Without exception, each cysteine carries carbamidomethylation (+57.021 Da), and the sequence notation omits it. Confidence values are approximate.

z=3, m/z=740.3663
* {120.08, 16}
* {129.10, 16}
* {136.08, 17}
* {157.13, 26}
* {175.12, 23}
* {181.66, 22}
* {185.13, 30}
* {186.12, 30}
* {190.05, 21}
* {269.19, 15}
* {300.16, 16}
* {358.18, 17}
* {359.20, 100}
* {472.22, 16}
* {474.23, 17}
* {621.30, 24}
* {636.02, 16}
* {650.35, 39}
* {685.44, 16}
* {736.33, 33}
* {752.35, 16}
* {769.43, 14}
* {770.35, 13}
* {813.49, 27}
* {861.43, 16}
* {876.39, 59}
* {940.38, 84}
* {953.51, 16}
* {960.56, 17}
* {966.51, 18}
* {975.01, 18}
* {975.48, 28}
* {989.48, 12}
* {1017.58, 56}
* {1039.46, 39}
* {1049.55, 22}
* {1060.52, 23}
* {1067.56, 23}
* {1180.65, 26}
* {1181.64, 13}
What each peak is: y1+ +R (175.12), y3+ +PS (359.20), y4+ +D (474.23), y5+ +F (621.30), y6+ +D (736.33), y8+ +GM[Oxidation] (940.38), y9+ +V (1039.46), b2+ +AL (185.13), b7+ (769.43), b11+ (1067.56), b12+ +I (1180.65), y8-CH4SO+ (876.39), b11-H2O+ (1049.55), a2+ (157.13), int. PIM[Oxidation] (358.18), int. PIM[Oxidation]N (472.22), F immonium (120.08)
Best match: ALLPIM[Oxidation]NPGGSIVGM[Oxidation]DFDPSR
Confidence: 99%
Molecular formula: C96H155N25O31S2
Protein: Enoyl-[acyl-carrier-protein] reductase [NADH] (inhA, P9WGR1)
Protein positions: 133-153
Species: Mycobacterium tuberculosis
Probably co-isolated: LGEYGFQNALIVR (2+, m/z 740.40): b3+ (300.16), y6+ (685.44), y7+ (813.49), y9+ (1017.58)

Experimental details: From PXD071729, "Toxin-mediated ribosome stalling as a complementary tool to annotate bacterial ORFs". Organism: Mycobacterium tuberculosis H37Rv. Protease: trypsin. Tandem mass spectra were obtained on Orbitrap Eclipse.